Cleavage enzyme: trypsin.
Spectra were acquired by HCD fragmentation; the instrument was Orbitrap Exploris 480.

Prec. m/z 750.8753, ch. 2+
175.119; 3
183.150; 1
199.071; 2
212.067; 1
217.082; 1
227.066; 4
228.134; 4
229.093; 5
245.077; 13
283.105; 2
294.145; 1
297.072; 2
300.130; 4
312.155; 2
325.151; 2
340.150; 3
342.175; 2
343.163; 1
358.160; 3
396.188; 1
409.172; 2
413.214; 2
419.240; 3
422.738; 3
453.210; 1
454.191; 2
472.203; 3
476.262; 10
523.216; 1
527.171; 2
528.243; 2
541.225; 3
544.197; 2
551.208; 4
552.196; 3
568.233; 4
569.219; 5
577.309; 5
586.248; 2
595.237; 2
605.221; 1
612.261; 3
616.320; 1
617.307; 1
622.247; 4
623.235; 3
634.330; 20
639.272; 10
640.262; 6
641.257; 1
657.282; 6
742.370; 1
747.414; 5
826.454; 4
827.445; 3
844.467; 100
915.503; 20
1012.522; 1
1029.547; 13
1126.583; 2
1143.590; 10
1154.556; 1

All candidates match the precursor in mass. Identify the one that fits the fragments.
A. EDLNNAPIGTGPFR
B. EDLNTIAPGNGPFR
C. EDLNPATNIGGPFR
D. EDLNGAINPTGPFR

(A)
How many b and y ions does each candidate match? 16 for A, 8 for B, 8 for C and 9 for D.

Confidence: very high, 99%
What each peak is:
* 175.119 = y1
* 217.082 = a2
* 227.066 = b2-H2O
* 228.134 = LN internal
* 229.093 = NN internal
* 245.077 = b2
* 300.130 = NNA internal
* 340.150 = b3-H2O
* 342.175 = LNN internal
* 343.163 = DLN internal
* 358.160 = b3
* 413.214 = LNNA internal
* 419.240 = y3
* 422.738 = y8^2
* 454.191 = b4-H2O
* 472.203 = b4
* 476.262 = y4
* 568.233 = b5-H2O
* 569.219 = b5-NH3
* 577.309 = y5
* 586.248 = b5
* 616.320 = y6-H2O
* 617.307 = y6-NH3
* 634.330 = y6
* 639.272 = b6-H2O
* 640.262 = b6-NH3
* 657.282 = b6
* 747.414 = y7
* 826.454 = y8-H2O
* 827.445 = y8-NH3
* 844.467 = y8
* 915.503 = y9
* 1012.522 = y10-NH3
* 1029.547 = y10
* 1143.590 = y11